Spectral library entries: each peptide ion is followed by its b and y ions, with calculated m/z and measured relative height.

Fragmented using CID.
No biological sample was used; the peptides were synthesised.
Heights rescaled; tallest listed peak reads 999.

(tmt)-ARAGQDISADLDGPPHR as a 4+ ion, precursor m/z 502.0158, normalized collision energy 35
607.820   999 [b10^2] | 721.875   450 [b12^2] | 409.231   220 [y3] | 750.386   200 [b13^2] | 282.156   190 [y5^2] | 664.362   170 [b11^2] | 563.305   130 [y5] | 550.307   120 [b9^2] | 678.332   90 [y6] | 253.645   80 [y4^2]
493.239   80 [y14^3] | 514.788   80 [b8^2] | 396.212   70 [y7^2] | 414.730   60 [b6^2] | 471.272   50 [b7^2] | 610.981   50 [b16^3] | 175.119   30 [y1] | 339.670   30 [y6^2] | 506.283   30 [y4] | 229.158   20 [b2^2]
312.178   20 [y2] | 713.426   20 [b5] | 489.244   10 [y9^2]

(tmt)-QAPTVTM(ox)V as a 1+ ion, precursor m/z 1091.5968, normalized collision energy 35
726.435   999 [b5] | 827.482   649 [b6] | 429.266   579 [b2] | 627.366   300 [b4] | 663.338   300 [y6] | 974.518   280 [b7] | 734.375   260 [y7] | 358.229   230 [b1] | 526.319   30 [b3] | 366.169   20 [y3]
465.238   10 [y4]

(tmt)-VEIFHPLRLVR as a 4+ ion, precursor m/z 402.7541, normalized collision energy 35
377.258   999 [y6^2] | 445.788   330 [y7^2] | 519.322   280 [y8^2] | 458.281   190 [b2] | 571.365   190 [b3] | 718.434   180 [b4] | 297.528   110 [y7^3] | 384.245   100 [y9^3] | 428.250   80 [b5^2] | 274.187   60 [y2]
346.550   60 [y8^3] | 175.119   50 [y1] | 329.239   30 [b1] | 387.271   20 [y3] | 575.864   20 [y9^2] | 640.385   20 [y10^2] | 717.445   20 [b10^2] | 328.732   10 [y5^2] | 543.373   10 [y4]

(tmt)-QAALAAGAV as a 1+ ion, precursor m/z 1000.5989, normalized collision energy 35
883.520   999 [b8] | 755.461   879 [b6] | 684.424   729 [b5] | 613.387   509 [b4] | 812.483   490 [b7] | 500.303   310 [b3] | 429.266   140 [b2] | 358.229   100 [b1]

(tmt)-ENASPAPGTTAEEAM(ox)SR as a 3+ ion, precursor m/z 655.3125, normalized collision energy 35
799.415   999 [b6] | 583.261   759 [y11^2] | 738.309   370 [y6] | 631.325   250 [b4] | 609.266   220 [y5] | 809.346   220 [y7] | 480.223   210 [y4] | 409.186   110 [y3] | 667.306   110 [y13^2] | 618.780   100 [y12^2]
1165.515   100 [y11] | 262.151   80 [y2] | 910.393   80 [y8] | 544.293   60 [b3] | 506.224   50 [y9^2] | 1054.537   40 [b9] | 473.256   30 [b2] | 710.822   30 [y14^2] | 1155.584   30 [b10] | 405.177   20 [y7^2]
455.700   20 [y8^2] | 534.735   20 [y10^2] | 896.468   20 [b7] | 953.489   20 [b8] | 1011.441   20 [y9] | 1068.463   20 [y10] | 359.213   10 [b1] | 369.658   10 [y6^2] | 1355.664   10 [b12]

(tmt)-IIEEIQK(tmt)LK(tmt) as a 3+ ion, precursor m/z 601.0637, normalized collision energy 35
729.968   999 [y8^2] | 544.384   513 [y5^2] | 656.916   324 [b7^2] | 673.426   310 [y7^2] | 714.424   297 [b4] | 376.276   283 [y1] | 713.458   230 [b8^2] | 489.360   216 [y2] | 343.254   203 [b1] | 585.381   189 [b3]
456.338   122 [b2] | 423.812   108 [y3^2] | 487.842   108 [y4^2] | 827.508   108 [b5] | 608.905   95 [y6^2] | 955.566   81 [b6] | 846.618   67 [y3] | 974.676   40 [y4] | 188.642   27 [y1^2] | 1087.760   13 [y5]

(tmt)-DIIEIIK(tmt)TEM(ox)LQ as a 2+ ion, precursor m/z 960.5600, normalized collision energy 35
757.466   999 [b9^2] | 887.525   829 [b11^2] | 830.983   689 [b10^2] | 700.408   519 [b4] | 813.492   460 [b5] | 926.576   430 [b6] | 642.421   340 [b7^2] | 571.365   240 [b3] | 994.544   240 [y6] | 1107.628   230 [y7]
692.944   220 [b8^2] | 345.197   210 [b1] | 458.281   210 [b2] | 1283.834   180 [b7] | 1220.712   160 [y8] | 1349.755   160 [y9] | 1462.839   120 [y10] | 1513.924   80 [b9] | 1575.923   70 [y11] | 1384.882   60 [b8]
731.923   10 [y10^2]

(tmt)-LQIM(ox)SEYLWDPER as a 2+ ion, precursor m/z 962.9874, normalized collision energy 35
401.214   999 [y3] | 1524.761   649 [b10] | 471.313   140 [b2] | 978.468   130 [y7] | 1223.654   100 [b8] | 584.397   90 [b3] | 1194.543   80 [y9] | 343.254   60 [b1] | 947.507   60 [b6] | 1110.570   60 [b7]
1409.734   60 [b9] | 516.241   40 [y4] | 702.321   40 [y5] | 815.405   40 [y6] | 1107.510   40 [y8] | 1341.578   40 [y10] | 1582.721   40 [y12] | 731.432   30 [b4] | 1454.662   30 [y11] | 1750.856   30 [b12]
818.464   20 [b5]

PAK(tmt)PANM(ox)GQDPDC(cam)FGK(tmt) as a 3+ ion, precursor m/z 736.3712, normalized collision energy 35
628.319   999 [b10^2] | 952.476   659 [y6] | 526.355   360 [b3] | 841.379   280 [y13^2] | 433.297   210 [y2] | 476.742   170 [y6^2] | 570.805   170 [b9^2] | 580.366   150 [y3] | 694.445   120 [b5] | 740.396   100 [y4]
1067.503   100 [y7] | 478.265   80 [b7^2] | 1255.630   80 [b10] | 534.255   70 [y7^2] | 887.908   70 [b14^2] | 376.276   50 [y1] | 700.313   50 [y10^2] | 808.488   50 [b6] | 955.523   50 [b7] | 814.374   40 [b13^2]
855.423   40 [y5] | 676.845   30 [b11^2] | 757.334   30 [y11^2] | 1140.603   30 [b9] | 1252.583   30 [y9] | 370.702   20 [y4^2] | 506.776   20 [b8^2] | 598.284   20 [y8^2] | 623.408   20 [b4] | 626.795   20 [y9^2]
792.853   20 [y12^2] | 916.419   20 [b15^2] | 1012.545   20 [b8] | 1055.527   10 [y15^2]

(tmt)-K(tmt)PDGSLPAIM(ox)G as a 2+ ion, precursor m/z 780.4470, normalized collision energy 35
669.413   999 [b9^2] | 612.871   709 [b8^2] | 1056.645   569 [b6] | 799.508   390 [b3] | 742.931   370 [b10^2] | 504.249   310 [y5] | 528.826   180 [b6^2] | 587.428   170 [b1] | 761.386   80 [y8] | 973.466   80 [y10]
577.353   70 [b7^2] | 1337.819   70 [b9] | 1224.735   60 [b8] | 943.561   50 [b5] | 336.159   40 [y3] | 617.333   30 [y6] | 472.284   20 [b5^2] | 704.365   10 [y7] | 856.529   10 [b4]